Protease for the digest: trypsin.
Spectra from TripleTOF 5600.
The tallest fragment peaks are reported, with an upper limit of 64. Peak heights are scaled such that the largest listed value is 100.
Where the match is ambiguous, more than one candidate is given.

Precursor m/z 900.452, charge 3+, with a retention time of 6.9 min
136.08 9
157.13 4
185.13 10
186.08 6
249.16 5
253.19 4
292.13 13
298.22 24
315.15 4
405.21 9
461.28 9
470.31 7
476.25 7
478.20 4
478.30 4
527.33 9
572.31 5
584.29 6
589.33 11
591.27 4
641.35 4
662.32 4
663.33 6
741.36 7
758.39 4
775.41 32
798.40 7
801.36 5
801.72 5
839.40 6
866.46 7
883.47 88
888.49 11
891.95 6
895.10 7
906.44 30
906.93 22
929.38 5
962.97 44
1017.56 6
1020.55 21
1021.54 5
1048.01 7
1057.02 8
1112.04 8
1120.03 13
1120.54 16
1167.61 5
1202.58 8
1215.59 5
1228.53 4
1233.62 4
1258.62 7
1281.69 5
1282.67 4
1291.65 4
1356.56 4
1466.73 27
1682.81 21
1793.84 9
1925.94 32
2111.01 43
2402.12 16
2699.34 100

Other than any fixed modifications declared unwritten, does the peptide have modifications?
Yes, the peptide has carbamidomethylation on C17.

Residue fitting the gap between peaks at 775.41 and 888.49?
The two peaks differ by 113.08; this matches leucine or isoleucine (L/I), residue mass 113.08.

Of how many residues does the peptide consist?
23 residues.

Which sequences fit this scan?
AIIYQWIESEGQNFHPC(cam)VGPVVR - 99%

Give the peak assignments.
| m/z | ion |
|---|---|
| 136.08 | imm Y |
| 157.13 | a2 |
| 185.13 | b2 |
| 292.13 | int YQ |
| 298.22 | b3 |
| 315.15 | int QW |
| 405.21 | int IYQ |
| 461.28 | b4 |
| 470.31 | y4 |
| 478.20 | int YQW |
| 527.33 | y5 |
| 572.31 | b5-NH3 |
| 589.33 | b5 |
| 758.39 | b6-NH3 |
| 775.41 | b6 |
| 798.40 | y14(2+) |
| 866.46 | y8-NH3 |
| 883.47 | y8 |
| 888.49 | b7 |
| 906.44 | y16(2+) |
| 962.97 | y17(2+) |
| 1020.55 | y9 |
| 1120.03 | y19(2+) |
| 1167.61 | y10 |
| 1215.59 | b10-H2O |
| 1233.62 | b10 |
| 1466.73 | y13 |
| 1682.81 | y15 |
| 1793.84 | y16-H2O |
| 2111.01 | y18 |
| 2402.12 | y20 |
| 2699.34 | precursor |